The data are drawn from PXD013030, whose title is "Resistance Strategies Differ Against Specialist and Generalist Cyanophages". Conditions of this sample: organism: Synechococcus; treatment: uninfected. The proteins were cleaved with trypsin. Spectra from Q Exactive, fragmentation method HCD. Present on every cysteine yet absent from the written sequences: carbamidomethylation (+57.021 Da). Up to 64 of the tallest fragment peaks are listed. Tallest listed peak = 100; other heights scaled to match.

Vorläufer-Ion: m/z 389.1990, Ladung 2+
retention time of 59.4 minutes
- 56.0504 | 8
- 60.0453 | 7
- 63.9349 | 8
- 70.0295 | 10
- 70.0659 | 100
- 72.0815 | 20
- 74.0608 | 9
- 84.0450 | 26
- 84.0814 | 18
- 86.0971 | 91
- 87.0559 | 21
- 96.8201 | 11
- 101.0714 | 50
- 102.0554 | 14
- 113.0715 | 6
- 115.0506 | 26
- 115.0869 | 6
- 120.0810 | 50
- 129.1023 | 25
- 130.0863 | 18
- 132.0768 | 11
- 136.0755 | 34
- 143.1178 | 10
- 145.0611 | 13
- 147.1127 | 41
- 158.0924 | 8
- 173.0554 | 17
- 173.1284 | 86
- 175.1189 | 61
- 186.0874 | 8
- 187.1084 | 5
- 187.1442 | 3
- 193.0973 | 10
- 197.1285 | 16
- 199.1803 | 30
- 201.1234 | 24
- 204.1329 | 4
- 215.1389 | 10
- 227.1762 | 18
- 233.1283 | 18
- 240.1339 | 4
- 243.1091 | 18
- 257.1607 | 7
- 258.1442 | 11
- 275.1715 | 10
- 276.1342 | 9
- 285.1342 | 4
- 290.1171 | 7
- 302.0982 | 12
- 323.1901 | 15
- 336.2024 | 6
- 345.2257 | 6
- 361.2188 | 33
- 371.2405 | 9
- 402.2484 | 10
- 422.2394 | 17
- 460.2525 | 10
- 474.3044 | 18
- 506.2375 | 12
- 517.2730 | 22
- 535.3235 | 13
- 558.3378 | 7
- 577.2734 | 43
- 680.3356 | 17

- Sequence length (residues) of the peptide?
  It has 7 residues.

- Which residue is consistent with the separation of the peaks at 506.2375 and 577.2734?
  Subtraction gives 71.0359, which matches the residue mass of alanine (A) (71.0371).

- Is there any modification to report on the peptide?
  Modifications to report: none.

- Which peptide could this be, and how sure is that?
  SLAAMER
Confidence: probable

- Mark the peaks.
  imm(L/I) 86.0971
a2 173.1284
y1 175.1189
y5 577.2734
imm(E-H2O) 84.0450
b2 201.1234
imm(E) 102.0554
y4 506.2375
y1-NH3 158.0924
a1 60.0453